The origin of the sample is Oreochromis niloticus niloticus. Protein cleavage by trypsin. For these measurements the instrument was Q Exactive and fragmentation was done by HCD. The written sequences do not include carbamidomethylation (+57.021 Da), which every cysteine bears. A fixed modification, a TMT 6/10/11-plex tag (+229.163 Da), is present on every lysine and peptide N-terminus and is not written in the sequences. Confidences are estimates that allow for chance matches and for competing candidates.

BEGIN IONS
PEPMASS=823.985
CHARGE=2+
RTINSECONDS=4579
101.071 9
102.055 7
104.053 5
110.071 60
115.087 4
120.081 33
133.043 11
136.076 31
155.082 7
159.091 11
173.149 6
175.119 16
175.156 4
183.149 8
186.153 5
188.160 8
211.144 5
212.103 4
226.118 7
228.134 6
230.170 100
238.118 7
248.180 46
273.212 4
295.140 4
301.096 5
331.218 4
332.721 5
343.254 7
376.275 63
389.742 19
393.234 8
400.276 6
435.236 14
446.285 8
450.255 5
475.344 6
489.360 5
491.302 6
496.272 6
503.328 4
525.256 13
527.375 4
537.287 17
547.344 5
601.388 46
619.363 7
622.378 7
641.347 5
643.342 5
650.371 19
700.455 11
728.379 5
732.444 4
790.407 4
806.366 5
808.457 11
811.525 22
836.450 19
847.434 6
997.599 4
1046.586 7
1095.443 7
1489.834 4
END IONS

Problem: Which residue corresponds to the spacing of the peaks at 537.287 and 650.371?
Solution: A residue mass of 113.084, that of leucine or isoleucine (L/I), matches the observed gap of 113.084.

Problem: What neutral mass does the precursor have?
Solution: 1645.955 Da. Working: subtract the proton mass 1.00728 from the m/z, then multiply by 2.

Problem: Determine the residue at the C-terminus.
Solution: K, that is, lysine.

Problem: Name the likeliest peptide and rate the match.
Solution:
1. YGSLWPLPQK, 99%

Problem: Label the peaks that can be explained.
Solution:
101.071 Q immonium
136.076 Y immonium
159.091 W immonium
230.170 whole tag
376.275 y1
393.234 b1
450.255 b2
537.287 b3
601.388 y3
619.363 y9-NH3^2
622.378 a4
650.371 b4
808.457 a5
811.525 y5
836.450 b5
997.599 y6
1046.586 b7

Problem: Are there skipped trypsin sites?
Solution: No.

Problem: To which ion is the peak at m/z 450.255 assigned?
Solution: Ion b2 is the peak at m/z 450.255: the first 2 residues (YG), charge 1+.

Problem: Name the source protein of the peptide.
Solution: Beta-hexosaminidase (HEXB, A0A669ESP4), residues 37 to 46.

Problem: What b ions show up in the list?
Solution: b1, b2, b3, b4, b5 and b7.